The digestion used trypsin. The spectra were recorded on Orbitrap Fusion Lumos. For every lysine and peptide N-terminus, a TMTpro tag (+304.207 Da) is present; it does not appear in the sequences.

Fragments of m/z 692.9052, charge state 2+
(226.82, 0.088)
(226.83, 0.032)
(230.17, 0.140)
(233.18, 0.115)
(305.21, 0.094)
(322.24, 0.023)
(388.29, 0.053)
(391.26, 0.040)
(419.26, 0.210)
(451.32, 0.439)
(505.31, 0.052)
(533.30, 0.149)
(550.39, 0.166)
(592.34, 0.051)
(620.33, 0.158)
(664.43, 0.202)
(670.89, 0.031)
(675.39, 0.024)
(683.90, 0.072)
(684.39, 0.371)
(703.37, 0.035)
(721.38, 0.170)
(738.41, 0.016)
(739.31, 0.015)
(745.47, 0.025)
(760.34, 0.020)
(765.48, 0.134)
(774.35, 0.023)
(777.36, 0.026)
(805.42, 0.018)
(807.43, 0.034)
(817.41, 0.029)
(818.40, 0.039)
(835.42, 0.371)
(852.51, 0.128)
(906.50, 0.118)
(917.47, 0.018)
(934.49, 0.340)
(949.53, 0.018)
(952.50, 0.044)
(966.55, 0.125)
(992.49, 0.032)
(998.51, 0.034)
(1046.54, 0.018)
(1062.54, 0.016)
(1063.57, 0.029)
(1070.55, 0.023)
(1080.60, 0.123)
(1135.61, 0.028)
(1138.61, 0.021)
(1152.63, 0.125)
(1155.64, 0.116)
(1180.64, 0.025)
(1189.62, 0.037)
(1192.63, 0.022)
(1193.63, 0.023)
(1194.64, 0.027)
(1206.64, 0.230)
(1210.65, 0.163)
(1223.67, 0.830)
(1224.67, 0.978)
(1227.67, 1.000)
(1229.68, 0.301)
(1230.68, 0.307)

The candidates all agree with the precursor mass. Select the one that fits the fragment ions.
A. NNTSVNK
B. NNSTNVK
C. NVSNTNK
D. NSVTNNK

Choose B, NNSTNVK.

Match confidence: 99%
Peak annotations:
whole tag	305.21
a_1	391.26
b_1	419.26
y_1	451.32
a_2	505.31
b_2	533.30
y_2	550.39
a_3	592.34
b_3	620.33
y_3	664.43
precursor-H2O++	683.90
precursor-NH3++	684.39
b_4-H2O	703.37
b_4	721.38
y_4	765.48
a_5	807.43
b_5-H2O	817.41
b_5-NH3	818.40
b_5	835.42
y_5	852.51
a_6	906.50
b_6-NH3	917.47
b_6	934.49
y_6-NH3	949.53
y_6	966.55